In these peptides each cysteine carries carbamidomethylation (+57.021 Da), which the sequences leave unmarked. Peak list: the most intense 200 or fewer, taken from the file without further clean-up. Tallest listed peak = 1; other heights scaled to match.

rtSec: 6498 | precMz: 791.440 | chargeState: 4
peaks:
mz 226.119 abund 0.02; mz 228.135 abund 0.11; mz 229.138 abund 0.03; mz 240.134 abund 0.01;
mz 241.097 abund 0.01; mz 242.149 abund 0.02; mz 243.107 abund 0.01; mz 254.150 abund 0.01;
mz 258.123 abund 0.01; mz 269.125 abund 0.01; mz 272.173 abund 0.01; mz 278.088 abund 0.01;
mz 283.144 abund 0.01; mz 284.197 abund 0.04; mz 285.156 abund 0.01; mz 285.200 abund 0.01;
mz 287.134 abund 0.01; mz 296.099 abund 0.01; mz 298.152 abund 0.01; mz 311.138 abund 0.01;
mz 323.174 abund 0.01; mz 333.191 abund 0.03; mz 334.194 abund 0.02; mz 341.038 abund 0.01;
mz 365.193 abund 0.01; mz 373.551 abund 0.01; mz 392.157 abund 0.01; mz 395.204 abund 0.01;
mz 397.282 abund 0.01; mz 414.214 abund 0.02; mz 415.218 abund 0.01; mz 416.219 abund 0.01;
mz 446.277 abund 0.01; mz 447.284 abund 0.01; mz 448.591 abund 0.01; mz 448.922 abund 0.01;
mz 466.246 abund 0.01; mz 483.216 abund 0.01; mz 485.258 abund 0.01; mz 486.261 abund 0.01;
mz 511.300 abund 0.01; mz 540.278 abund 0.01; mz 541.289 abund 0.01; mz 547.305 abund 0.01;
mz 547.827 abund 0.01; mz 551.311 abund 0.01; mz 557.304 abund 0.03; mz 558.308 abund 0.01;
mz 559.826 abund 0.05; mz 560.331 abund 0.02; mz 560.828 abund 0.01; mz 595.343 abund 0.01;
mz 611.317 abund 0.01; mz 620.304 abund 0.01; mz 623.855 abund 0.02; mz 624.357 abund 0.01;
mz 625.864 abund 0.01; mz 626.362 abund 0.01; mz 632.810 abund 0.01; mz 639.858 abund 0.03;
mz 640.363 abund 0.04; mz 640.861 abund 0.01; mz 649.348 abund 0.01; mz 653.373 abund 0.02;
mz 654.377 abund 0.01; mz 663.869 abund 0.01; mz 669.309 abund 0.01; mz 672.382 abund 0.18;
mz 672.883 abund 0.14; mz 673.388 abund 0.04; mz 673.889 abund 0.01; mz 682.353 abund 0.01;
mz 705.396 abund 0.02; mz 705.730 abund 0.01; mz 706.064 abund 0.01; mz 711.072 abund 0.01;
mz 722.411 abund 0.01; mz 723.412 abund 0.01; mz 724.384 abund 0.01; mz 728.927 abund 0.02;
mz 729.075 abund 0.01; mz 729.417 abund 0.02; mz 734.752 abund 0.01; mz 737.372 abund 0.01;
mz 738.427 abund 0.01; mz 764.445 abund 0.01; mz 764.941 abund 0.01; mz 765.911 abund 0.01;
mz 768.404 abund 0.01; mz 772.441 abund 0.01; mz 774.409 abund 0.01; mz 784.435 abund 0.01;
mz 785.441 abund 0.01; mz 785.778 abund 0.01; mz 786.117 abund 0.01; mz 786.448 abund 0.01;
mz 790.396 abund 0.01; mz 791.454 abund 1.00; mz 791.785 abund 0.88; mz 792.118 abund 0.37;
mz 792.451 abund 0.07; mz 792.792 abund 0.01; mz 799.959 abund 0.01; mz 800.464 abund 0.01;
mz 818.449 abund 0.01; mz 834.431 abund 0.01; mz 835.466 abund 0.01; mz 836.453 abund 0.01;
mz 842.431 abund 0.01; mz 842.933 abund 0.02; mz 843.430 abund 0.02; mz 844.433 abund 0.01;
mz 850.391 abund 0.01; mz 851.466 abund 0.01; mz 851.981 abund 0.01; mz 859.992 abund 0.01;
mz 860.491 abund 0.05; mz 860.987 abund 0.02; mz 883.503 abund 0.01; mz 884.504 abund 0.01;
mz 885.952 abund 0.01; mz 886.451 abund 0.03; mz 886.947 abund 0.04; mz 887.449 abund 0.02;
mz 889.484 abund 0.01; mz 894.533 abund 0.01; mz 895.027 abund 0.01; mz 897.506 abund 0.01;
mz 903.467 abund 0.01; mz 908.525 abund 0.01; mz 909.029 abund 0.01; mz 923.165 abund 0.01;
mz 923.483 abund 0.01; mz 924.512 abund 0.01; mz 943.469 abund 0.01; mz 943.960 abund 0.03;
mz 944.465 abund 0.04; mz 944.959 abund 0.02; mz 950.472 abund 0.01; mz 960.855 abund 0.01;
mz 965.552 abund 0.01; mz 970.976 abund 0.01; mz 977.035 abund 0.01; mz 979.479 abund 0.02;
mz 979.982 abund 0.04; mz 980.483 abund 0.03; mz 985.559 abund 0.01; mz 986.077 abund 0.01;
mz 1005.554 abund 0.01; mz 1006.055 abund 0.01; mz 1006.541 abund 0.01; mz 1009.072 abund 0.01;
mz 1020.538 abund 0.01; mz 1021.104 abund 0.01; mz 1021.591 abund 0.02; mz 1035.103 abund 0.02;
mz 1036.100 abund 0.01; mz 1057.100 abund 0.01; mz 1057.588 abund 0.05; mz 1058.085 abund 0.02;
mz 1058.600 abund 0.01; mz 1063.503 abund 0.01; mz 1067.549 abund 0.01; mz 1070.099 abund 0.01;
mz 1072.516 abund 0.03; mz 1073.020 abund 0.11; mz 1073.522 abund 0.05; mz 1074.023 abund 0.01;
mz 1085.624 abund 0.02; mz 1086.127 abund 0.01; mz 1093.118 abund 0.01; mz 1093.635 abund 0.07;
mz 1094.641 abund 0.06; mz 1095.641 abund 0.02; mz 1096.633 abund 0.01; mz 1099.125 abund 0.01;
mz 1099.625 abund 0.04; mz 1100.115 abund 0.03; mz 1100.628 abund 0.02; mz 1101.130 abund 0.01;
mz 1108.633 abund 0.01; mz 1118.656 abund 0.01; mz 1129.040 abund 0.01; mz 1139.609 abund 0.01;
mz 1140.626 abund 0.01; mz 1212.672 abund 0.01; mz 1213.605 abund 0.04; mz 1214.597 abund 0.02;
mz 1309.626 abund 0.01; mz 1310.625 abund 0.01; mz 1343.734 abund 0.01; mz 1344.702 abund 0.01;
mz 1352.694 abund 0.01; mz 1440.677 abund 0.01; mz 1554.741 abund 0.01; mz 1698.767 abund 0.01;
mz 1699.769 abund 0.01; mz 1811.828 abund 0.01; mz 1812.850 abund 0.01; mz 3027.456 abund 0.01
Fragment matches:
272.173: y2
1021.591: y9
511.300: y9^2
1118.656: y10
559.826: y10^2
373.551: y10^3
595.343: y11^2
623.855: y12^2
672.382: y13^2
448.591: y13^3
728.927: y14^2
764.445: y15^2
799.959: y16^2
977.035: y20^2
1005.554: y21^2
284.197: b3
397.282: b4
818.449: b17^2
551.311: y10-17^2
663.869: y13-17^2
722.411: b7-18
723.412: b7-17
774.409: b16-17^2
226.119: internal-PGA
269.125: internal-GQT-18
285.156: internal-QGV
287.134: internal-GQT
323.174: internal-PGAP
653.373: internal-PGQTLR
285.200: b3 iso1
448.922: y13^3 iso1
560.331: y10^2 iso1
560.828: y10^2 iso2
624.357: y12^2 iso1
654.377: internal-PGQTLR iso1
672.883: y13^2 iso1
673.388: y13^2 iso2
673.889: y13^2 iso3
764.941: y15^2 iso1
800.464: y16^2 iso1
1006.055: y21^2 iso1
Possible peptides:
* GLLLTNQGVEKGPDAAAALPGAPPPGQTLRPR: 90%
PTMs: none
Calculated mass: 3161.7309 Da
Explained intensity: 15%
Backbone bonds with an ion: 13 of 31
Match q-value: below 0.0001
Organism: Leishmania tarentolae
Precursor neutral mass: 3161.731 Da
Order taken from the database: G1-L3, T5-K11, P13-A16, P24-R30, P31-R32

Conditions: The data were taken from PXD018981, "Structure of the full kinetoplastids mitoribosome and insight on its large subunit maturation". The study covers Leishmania tarentolae and Trypanosoma cruzi cruzi. Digestion protease: trypsin. Run on Q Exactive.